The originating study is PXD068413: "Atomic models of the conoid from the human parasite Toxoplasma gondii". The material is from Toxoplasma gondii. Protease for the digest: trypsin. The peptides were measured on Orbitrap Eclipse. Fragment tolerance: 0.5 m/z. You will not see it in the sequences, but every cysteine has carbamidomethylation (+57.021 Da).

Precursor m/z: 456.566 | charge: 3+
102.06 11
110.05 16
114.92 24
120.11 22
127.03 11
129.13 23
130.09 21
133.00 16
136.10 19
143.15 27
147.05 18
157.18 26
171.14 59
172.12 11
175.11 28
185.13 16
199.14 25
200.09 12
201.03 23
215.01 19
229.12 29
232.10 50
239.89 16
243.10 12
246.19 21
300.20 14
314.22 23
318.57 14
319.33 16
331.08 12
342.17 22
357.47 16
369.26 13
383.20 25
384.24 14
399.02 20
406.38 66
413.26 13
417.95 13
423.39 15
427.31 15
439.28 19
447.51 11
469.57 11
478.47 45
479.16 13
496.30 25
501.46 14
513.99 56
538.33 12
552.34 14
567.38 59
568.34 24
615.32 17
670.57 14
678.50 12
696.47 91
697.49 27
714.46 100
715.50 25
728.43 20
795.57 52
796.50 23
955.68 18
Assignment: GGGGIACVEALHAR
Conf.: 99%
Next best: none close
Mods: only the fixed ones
Elemental formula: C56H94N20O18S
Protein: Uncharacterized protein (TGRH88_079550, A0A7J6K645)
Protein positions: 2682-2695
Stretches of unproven order: none
Ion assignments: {"y1": 175.11, "y2": 246.19, "y3": 383.20, "y4": 496.30, "y5": 567.38, "y6": 696.47, "y7": 795.57, "y8++": 478.47, "y9++": 513.99, "b4": 229.12, "b5": 342.17, "b6": 413.26, "a5": 314.22, "imm. H": 110.05, "y5 iso1": 568.34, "y6 iso1": 697.49, "y7 iso1": 796.50}